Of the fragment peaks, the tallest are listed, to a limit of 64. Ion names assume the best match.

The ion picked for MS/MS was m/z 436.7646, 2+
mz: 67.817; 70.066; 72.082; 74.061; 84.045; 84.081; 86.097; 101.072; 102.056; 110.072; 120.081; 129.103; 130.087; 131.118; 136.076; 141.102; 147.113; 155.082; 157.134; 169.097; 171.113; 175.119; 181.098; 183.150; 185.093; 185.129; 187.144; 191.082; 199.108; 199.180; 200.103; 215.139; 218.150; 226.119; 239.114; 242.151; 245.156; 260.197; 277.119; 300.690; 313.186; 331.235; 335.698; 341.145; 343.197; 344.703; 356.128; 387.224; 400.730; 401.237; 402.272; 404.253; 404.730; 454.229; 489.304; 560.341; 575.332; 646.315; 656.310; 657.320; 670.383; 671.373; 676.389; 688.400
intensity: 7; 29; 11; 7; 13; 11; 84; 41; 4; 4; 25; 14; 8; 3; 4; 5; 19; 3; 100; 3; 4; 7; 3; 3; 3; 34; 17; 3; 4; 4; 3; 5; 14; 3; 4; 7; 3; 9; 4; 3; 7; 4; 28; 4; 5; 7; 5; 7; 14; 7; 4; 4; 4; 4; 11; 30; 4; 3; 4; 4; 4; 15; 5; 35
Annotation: 147.113 y1 +K | 218.150 y2 +A | 331.235 y3 +L | 402.272 y4 +A | 489.304 y5 +S | 245.156 y5²⁺ | 560.341 y6 +A | 688.400 y7 +Q | 344.703 y7²⁺ | 185.129 b2 +AL | 313.186 b3 +Q | 129.103 y1-H2O | 130.087 y1-NH3 | 670.383 y7-H2O | 671.373 y7-NH3 | 335.698 y7-H2O²⁺ | 454.229 b5-NH3 | 157.134 a2 | 200.103 internal QA | 242.151 internal LQ | 343.197 internal ASAL | 84.045 imm. Q-NH3 | 84.081 imm. K-NH3 | 86.097 imm. L/I | 101.072 imm. Q
Match: ALQASALAK (99%)
Mods: none | Formula: C38H69N11O12 | Theoretical neutral mass: 871.5127 Da | Explained intensity: 67% | Cleavages seen: 7 of 8 | Protein: Fructose-bisphosphate aldolase (WBGene00092066, A0A2A6BRI5) | Species: Pristionchus pacificus

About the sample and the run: Species listed for the study: Caenorhabditis briggsae and Pristionchus pacificus. Sample details: material: whole animals (gravid adults); genotype: wild type; treatment: IgG control (rabbit IgG); time: adult; extract: immunoprecipitation. The protease used was trypsin. Recorded with HCD fragmentation (instrument: Q Exactive Plus).